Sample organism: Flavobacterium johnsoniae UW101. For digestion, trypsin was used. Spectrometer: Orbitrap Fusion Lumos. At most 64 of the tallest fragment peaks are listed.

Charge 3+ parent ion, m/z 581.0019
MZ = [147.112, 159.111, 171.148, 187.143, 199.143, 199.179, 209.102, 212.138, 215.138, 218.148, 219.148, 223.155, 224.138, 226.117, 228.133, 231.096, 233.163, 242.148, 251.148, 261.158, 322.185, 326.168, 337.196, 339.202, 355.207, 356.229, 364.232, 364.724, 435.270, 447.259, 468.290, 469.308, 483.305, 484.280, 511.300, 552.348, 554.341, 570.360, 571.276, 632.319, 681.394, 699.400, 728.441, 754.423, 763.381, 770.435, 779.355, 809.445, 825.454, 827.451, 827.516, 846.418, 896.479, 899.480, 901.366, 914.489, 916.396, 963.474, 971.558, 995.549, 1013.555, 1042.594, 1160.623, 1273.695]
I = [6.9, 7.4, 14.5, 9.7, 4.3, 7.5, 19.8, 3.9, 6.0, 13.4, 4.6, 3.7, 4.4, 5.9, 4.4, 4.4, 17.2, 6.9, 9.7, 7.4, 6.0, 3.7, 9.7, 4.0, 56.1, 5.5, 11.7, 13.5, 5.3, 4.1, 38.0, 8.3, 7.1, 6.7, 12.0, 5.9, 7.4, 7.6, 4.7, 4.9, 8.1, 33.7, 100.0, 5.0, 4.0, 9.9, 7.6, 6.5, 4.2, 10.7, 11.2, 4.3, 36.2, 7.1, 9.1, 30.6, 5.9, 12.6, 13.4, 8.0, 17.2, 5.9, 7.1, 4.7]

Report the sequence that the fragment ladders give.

The 3+ precursor at m/z 581.0019 corresponds to a neutral mass of 1739.984 Da.

y-ion series, C-terminus onward, starting at 19.018 (water plus a proton):
y1 147.112: +128.094 = K
y2 218.148: +71.036 = A
y3 355.207: +137.059 = H
y4 468.290: +113.083 = L/I
y6 728.441: +260.151 = a gap (could be F + L/I, in either order)
y7 827.516: +99.075 = V
y9 971.558: +144.042 = a gap (could be G + S, in either order)
y10 1042.594: +71.036 = A
Interval from the last y ion to the full peptide (MH+): 698.40 = a gap that this step does not resolve

Starting from a proton (1.007), the b series reads from the N-terminus:
b(n) 356.229: +355.222 = a gap that this step does not resolve
b(n) 469.308: +113.079 = L/I
b(n) 570.360: +101.052 = T
b(n) 699.400: +129.040 = E
b(n) 770.435: +71.035 = A
b(n) 827.451: +57.016 = G
b(n) 914.489: +87.038 = S
b(n) 1013.555: +99.066 = V
b(n) 1160.623: +147.068 = F
b(n) 1273.695: +113.072 = L/I

That gives (355.222 Da)LTEAGSVFLLHAK; these steps do not settle the rest. Leu and Ile weigh the same, so both are written L.

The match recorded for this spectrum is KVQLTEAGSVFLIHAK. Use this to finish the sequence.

- KVQ: calculated 355.222, observed 355.222
Calculated mass 1739.993 Da; observed 1739.984 Da.

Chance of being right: 0.99
Fragment matches: y1 at 147.112; internal LT-CO at 187.143; internal HA at 209.102; internal LT at 215.138; y2 at 218.148; internal IH-CO at 223.155; internal VQ at 228.133; internal TE at 231.096; internal FL-CO at 233.163; internal QL at 242.148; internal IH at 251.148; internal FL at 261.158; internal IHA at 322.185; y3-H2O at 337.196; b3-NH3 at 339.202; y3 at 355.207; b3 at 356.229; internal LIH at 364.232; y6²⁺ at 364.724; internal LIHA at 435.270; internal SVFL at 447.259; y4 at 468.290; b4 at 469.308; internal FLIH at 511.300; b5-H2O at 552.348; b5 at 570.360; b6-H2O at 681.394; b6 at 699.400; y6 at 728.441; b7 at 770.435; b8-H2O at 809.445; b8 at 827.451; y7 at 827.516; b9-H2O at 896.479; b9 at 914.489; y9 at 971.558; b10-H2O at 995.549; b10 at 1013.555; y10 at 1042.594; b11 at 1160.623; b12 at 1273.695